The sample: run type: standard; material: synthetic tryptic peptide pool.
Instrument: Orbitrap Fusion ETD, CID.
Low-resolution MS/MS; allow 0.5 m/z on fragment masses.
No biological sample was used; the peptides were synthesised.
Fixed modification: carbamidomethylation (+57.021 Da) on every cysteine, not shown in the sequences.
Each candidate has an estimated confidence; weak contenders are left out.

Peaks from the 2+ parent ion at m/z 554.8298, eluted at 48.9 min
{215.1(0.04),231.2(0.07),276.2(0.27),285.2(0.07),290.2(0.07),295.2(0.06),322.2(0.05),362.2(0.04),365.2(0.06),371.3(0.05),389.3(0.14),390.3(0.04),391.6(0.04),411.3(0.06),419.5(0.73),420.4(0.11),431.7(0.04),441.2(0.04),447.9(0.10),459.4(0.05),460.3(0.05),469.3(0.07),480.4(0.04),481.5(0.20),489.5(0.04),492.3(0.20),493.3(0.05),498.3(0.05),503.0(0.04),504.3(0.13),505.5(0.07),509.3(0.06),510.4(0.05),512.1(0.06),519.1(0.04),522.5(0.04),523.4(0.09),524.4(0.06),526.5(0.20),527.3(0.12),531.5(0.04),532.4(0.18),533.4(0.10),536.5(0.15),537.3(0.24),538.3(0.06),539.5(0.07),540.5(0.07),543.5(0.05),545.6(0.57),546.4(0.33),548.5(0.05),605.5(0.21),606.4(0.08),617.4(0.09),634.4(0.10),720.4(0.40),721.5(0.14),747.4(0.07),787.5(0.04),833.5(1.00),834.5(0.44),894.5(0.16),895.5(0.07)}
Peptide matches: {"FKIDLGIFR": "confident"}
Modified residues: none
Molecular formula: C54H85N13O12
Precursor mass error: +0.9 ppm
Backbone bonds with an ion: 6 of 8
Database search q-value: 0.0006
Residues the ladder does not order: G6-I7, F8-R9
Peak identities: y2 322.2, y4 492.3, y5 605.5, y6 720.4, y7 833.5, y8++ 481.5, b2 276.2, b3 389.3, b4 504.3, b5 617.4, b7 787.5, b3-H2O 371.3, prec-H2O++ 545.6, b3 isotope 390.3, y4 isotope 493.3, y5 isotope 606.4, y6 isotope 721.5, y7 isotope 834.5